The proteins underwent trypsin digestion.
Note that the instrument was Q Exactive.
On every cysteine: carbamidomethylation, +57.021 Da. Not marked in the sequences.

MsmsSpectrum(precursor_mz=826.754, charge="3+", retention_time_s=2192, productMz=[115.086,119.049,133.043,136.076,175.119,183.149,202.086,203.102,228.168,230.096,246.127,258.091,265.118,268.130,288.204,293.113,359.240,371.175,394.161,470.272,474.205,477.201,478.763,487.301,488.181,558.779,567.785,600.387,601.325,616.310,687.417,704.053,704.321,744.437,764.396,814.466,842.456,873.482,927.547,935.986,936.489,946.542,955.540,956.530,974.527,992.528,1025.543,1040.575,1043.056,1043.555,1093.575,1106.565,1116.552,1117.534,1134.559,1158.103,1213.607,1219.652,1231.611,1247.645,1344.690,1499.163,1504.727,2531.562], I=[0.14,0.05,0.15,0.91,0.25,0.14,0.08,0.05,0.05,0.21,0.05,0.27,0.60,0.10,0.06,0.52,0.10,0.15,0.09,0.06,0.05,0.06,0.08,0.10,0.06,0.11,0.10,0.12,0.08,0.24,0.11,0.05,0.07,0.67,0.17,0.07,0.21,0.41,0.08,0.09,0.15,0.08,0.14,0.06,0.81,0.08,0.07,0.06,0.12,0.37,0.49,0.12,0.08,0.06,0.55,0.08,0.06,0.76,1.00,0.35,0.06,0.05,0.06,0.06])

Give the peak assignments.
175.119: y1
288.204: y2
359.240: y3
487.301: y4
600.387: y5
687.417: y6
744.437: y7
873.482: y8
1231.611: y11
616.310: y11++
935.986: y16++
992.528: y17++
1043.056: y18++
1093.575: y19++
1158.103: y20++
293.113: b2
394.161: b3
764.396: b6
974.527: b8
1134.559: b9
567.785: b9++
1247.645: b10
1344.690: b11
1504.727: b12
470.272: y4-NH3
1213.607: y11-H2O
477.201: b4-H2O
956.530: b8-H2O
478.763: b8-H2O++
1116.552: b9-H2O
1117.534: b9-NH3
558.779: b9-H2O++
265.118: a2
946.542: a8
1106.565: a9
1219.652: a10
203.102: internal TT
230.096: internal PC-CO
258.091: internal PC
371.175: internal PIC
488.181: internal PCTE
133.043: immonium C(cam)
136.076: immonium Y
936.489: y16++ iso1

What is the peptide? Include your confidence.
1. YETTIRPICLPCTEGSIQALR (prob. 99%)

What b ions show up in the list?
b2, b3, b6, b8, b9, b10, b11 and b12.

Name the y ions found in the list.
y1, y2, y3, y4, y5, y6, y7, y8, y11, y16, y17, y18, y19 and y20.

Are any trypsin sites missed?
Zero.

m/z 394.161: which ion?
m/z: 394.161 | Ion: b3 | Description: the first 3 residues (YET), charge 1+